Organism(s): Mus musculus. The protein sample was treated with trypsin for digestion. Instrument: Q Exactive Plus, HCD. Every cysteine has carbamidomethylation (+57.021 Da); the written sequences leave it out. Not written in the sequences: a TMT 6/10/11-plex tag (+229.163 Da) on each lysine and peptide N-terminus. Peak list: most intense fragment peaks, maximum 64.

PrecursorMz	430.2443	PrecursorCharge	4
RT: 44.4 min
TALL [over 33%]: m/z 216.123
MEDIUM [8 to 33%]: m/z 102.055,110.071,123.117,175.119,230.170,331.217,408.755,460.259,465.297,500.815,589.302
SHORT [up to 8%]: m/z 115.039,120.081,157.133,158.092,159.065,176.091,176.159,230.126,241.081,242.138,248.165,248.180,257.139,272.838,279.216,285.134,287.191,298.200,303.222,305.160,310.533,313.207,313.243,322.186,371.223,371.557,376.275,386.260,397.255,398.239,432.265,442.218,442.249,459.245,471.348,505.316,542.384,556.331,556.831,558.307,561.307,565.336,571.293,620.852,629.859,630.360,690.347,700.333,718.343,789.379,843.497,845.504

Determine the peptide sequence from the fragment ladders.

The precursor sits at m/z 430.2443 with charge 4+, so the neutral mass is 1716.948 Da.

Starting from water plus a proton (19.018), the y series reads from the C-terminus:
y1 175.119: +156.101 = R
y2 322.186: +147.067 = F
y3 459.245: +137.059 = H
Last y -> MH+ (whole peptide): 1258.71 = a gap, not read here

The b series is read from the N-terminus and starts from a proton (1.007):
b1 331.217: +330.210 = T with the terminal +229.16
b2 460.259: +129.042 = E
b3 589.302: +129.043 = E
b4 718.343: +129.041 = E
b5 789.379: +71.036 = A

Joining the ladders at b 789.379 and y 459.245: 470.34 = a mass that would fit K(+229.16) + L/I

That gives TEEEA<470.34>HFR; these steps do not settle the rest.

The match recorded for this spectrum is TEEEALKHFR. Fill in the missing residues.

470.34 Da is LK(tmt), whose residues add up to 470.342.
Whole peptide: calculated 1716.956 Da, measured 1716.948.

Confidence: secure
Peak assignments:
* 102.055 = E immonium
* 110.071 = H immonium
* 120.081 = F immonium
* 158.092 = y1-17
* 175.119 = y1
* 230.126 = y3^2
* 230.170 = cleaved tag
* 257.139 = int HF-28
* 272.838 = y4^3
* 285.134 = int HF
* 303.222 = a1
* 305.160 = y2-17
* 310.533 = y5^3
* 322.186 = y2
* 331.217 = b1
* 408.755 = y4^2
* 432.265 = a2
* 442.218 = y3-17
* 442.249 = b2-18
* 459.245 = y3
* 460.259 = b2
* 465.297 = y5^2
* 471.348 = int LK
* 500.815 = y6^2
* 542.384 = int ALK
* 556.331 = y7-18^2
* 556.831 = y7-18^2 M+1
* 561.307 = a3
* 565.336 = y7^2
* 571.293 = b3-18
* 589.302 = b3
* 620.852 = y8-18^2
* 629.859 = y8^2
* 630.360 = b7^2
* 690.347 = a4
* 700.333 = b4-18
* 718.343 = b4
* 789.379 = b5